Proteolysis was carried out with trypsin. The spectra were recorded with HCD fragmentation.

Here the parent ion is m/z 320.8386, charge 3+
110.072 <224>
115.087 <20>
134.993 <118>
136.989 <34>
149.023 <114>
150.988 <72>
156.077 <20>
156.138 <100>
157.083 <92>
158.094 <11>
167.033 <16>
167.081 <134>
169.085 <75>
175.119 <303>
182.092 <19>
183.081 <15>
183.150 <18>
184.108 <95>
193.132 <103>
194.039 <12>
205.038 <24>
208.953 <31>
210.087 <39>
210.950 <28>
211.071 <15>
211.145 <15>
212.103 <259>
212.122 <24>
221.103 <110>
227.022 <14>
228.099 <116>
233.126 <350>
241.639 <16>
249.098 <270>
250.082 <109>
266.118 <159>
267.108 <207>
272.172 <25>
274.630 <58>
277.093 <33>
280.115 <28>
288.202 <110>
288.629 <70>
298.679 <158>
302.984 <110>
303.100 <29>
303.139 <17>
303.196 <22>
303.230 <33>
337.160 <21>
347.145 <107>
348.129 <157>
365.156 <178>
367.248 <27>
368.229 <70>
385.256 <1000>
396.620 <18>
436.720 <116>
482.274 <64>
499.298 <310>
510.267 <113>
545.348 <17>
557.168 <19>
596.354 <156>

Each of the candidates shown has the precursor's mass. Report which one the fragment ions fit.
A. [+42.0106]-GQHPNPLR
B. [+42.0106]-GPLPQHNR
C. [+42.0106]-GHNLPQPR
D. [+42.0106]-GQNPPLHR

Answer: A
Counting the matched b and y ions gives 12 for A, 1 for B, 2 for C and 2 for D.

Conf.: 0.99
Identified fragments: 110.072 is imm. H | 158.094 is y1-NH3 | 175.119 is y1 | 183.081 is b3 2+ | 183.150 is int PL-CO | 184.108 is int PN-CO | 193.132 is y3 2+ | 210.087 is b2-H2O | 211.071 is b2-NH3 | 211.145 is int PL | 212.103 is int PN | 228.099 is b2 | 241.639 is y4-NH3 2+ | 280.115 is b5-NH3 2+ | 288.202 is y2 | 288.629 is b5 2+ | 298.679 is y5 2+ | 337.160 is b6 2+ | 347.145 is b3-H2O | 348.129 is b3-NH3 | 365.156 is b3 | 367.248 is y3-H2O | 368.229 is y3-NH3 | 385.256 is y3 | 482.274 is y4-NH3 | 499.298 is y4 | 596.354 is y5